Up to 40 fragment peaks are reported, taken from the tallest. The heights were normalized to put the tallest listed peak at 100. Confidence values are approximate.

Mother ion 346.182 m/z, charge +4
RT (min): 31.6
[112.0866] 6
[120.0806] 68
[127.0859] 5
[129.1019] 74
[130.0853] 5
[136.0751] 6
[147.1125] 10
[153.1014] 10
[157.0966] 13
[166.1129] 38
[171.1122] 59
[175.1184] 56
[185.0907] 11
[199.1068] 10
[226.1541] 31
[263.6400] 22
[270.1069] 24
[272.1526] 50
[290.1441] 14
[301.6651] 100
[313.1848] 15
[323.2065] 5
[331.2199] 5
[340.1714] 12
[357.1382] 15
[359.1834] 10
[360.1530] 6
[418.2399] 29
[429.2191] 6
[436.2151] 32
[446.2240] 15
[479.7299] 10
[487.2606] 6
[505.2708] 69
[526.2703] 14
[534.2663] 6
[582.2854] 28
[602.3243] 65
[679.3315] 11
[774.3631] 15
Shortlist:
  TPPKSPGDPSKDR, probability 99%
Modified residues: none
Molecular formula: C58H96N18O21
Theoretical neutral mass: 1380.6997 Da
Cleavages seen: 10 of 12
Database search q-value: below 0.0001
Source protein: Tubulin polymerization-promoting protein (TPPP, F6YD17)
Protein positions: 14-26
Taxon: Macaca mulatta
Precursor neutral mass: 1380.699 Da
Marked peaks: 175.1184 -> y1; 290.1441 -> y2; 418.2399 -> y3; 505.2708 -> y4; 602.3243 -> y5; 301.6651 -> y5^2; 359.1834 -> y6^2; 774.3631 -> y7; 436.2151 -> y8^2; 479.7299 -> y9^2; 199.1068 -> b2; 487.2606 -> y4-H2O; 171.1122 -> a2; 157.0966 -> int SP-CO; 185.0907 -> int SP; 226.1541 -> int PK; 270.1069 -> int PGD; 313.1848 -> int PKS; 323.2065 -> int PPK; 357.1382 -> int SPGD; 582.2854 -> int PKSPGD; 112.0866 -> immonium R-NH3

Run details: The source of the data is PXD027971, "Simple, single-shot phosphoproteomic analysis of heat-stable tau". Species listed for the study: Macaca mulatta and Rattus norvegicus. Recorded for this sample: material: dorsolateral prefrontal cortex; time: 25.3 years of age; age group: aged; extract: heat-stable fraction, total lysate (unenriched). Protein digestion was performed with trypsin. Measurements were performed with Q Exactive as the instrument.